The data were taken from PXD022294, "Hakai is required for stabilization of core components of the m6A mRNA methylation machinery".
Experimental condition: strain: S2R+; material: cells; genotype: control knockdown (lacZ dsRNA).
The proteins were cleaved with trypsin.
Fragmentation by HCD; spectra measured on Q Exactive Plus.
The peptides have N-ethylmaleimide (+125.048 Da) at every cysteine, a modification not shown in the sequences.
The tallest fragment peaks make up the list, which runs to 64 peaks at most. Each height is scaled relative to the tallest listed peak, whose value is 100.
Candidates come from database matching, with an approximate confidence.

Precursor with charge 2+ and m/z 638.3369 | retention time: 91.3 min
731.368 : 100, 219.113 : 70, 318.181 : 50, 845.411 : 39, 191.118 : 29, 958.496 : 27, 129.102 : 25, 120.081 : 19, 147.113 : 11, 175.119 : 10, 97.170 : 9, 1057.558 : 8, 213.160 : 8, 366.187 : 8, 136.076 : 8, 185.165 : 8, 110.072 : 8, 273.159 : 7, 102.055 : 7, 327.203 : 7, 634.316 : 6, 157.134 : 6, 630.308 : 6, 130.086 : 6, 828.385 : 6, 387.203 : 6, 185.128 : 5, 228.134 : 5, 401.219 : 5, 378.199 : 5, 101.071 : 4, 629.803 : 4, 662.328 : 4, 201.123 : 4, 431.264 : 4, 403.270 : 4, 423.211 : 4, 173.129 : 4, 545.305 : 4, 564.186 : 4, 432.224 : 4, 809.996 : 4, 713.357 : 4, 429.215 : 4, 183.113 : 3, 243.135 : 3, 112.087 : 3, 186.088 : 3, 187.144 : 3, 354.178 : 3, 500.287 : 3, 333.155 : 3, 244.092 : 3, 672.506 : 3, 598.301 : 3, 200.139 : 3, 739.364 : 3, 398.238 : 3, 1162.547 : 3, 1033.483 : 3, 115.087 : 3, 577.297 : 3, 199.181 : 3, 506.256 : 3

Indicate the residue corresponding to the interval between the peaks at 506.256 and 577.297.
Observed 71.041, residue mass 71.037, matched to alanine (A).

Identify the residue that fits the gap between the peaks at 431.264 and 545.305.
The peaks are 114.041 apart, matching asparagine (N) with residue mass 114.043.

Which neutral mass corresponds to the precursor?
1274.659 Da, the result of (m/z minus 1.00728) times 2.

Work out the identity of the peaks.
y1 (147.113); y4 (378.199); y5 (506.256); y6 (577.297); y7 (634.316); y8 (731.368); y8++ (366.187); y9 (845.411); y9++ (423.211); y10 (958.496); y11 (1057.558); b2 (219.113); b3 (318.181); b4 (431.264); b5 (545.305); y1-H2O (129.102); y1-NH3 (130.086); y8-H2O (713.357); y9-NH3 (828.385); a2 (191.118); a4 (403.270); internal-VL-CO (185.165); internal-QG (186.088); internal-LN-CO (200.139); internal-VL (213.160); internal-LN (228.134); internal-VLN (327.203); internal-PGAQ (354.178); Imm-Q (101.071); Imm-F (120.081)

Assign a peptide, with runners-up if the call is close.
  AFVLNPGAQGSSK - firm

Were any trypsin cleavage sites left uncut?
There are none.